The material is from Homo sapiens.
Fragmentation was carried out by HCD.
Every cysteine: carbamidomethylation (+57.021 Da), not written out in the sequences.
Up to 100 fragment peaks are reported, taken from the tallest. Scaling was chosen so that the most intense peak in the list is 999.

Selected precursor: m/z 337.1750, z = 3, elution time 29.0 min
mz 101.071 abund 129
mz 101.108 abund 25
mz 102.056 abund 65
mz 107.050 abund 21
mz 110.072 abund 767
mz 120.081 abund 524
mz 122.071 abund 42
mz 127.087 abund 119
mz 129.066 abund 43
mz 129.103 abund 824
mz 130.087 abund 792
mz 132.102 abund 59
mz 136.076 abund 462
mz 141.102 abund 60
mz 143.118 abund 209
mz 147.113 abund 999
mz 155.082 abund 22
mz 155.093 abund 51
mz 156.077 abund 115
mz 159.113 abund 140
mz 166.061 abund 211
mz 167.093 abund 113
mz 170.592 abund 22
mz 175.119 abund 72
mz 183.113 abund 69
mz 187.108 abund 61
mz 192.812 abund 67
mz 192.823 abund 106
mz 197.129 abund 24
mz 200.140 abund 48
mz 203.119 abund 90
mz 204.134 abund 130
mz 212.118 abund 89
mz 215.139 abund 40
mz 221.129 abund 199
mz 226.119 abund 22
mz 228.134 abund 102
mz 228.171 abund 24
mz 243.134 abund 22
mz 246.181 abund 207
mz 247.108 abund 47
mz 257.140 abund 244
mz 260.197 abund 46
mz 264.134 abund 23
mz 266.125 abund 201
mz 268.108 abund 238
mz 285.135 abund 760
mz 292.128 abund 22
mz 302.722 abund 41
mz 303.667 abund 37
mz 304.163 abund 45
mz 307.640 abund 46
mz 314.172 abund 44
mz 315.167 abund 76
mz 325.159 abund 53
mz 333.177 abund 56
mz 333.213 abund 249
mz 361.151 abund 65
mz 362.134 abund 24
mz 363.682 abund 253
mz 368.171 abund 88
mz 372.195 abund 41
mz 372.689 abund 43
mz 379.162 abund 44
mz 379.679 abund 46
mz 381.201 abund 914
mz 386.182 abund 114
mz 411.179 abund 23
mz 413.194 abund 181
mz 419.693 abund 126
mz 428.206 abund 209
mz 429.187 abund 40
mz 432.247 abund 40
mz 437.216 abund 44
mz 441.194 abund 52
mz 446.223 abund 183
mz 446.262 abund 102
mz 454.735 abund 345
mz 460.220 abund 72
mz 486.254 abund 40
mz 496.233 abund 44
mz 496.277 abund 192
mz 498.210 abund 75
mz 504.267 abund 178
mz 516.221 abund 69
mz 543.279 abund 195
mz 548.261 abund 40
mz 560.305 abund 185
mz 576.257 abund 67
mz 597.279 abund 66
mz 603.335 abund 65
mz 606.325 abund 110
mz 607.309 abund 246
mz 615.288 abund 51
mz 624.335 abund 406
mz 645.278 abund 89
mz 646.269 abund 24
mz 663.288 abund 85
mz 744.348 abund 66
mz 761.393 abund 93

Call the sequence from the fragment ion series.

Given a precursor m/z of 337.1750 and a charge of 3+, the neutral mass equals 1008.503 Da.

y series read C-terminus first; origin at water plus a proton (19.018):
y1 147.113: +128.095 = K
y2 246.181: +99.068 = V
y3 333.213: +87.032 = S
y4 496.277: +163.064 = Y
y5 624.335: +128.058 = Q
y6 761.393: +137.058 = H
What is left from the last y ion to MH+: 248.12 = a gap (could be F + T, in either order)

From these steps alone: [248.12]HQYSVK.

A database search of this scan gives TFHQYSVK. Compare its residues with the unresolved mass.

- TF: calculated 248.116, observed 248.12
The peptide's calculated mass is 1008.503 Da.

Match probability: 99%
Peak annotations: imm(Q) 101.071, imm(K) 101.108, imm(H) 110.072, imm(F) 120.081, y1-H2O 129.103, y1-NH3 130.087, imm(Y) 136.076, y1 147.113, int. SV-CO 159.113, int. SV 187.108, a2 221.129, y2-H2O 228.171, y2 246.181, int. FH-CO 257.140, int. QY-CO 264.134, int. HQ 266.125, int. FH 285.135, int. QY 292.128, y5-H2O^2+ 303.667, y3 333.213, int. QYS-H2O 361.151, b3-H2O 368.171, y6-H2O^2+ 372.195, y6-NH3^2+ 372.689, int. QYS 379.162, y6^2+ 381.201, b3 386.182, int. FHQ 413.194, int. HQY 429.187, y7-NH3^2+ 446.223, y7^2+ 454.735, b4-H2O 496.233, y4 496.277, int. HQYS 516.221, int. FHQY 576.257, y5-H2O 606.325, y5-NH3 607.309, y5 624.335, y6 761.393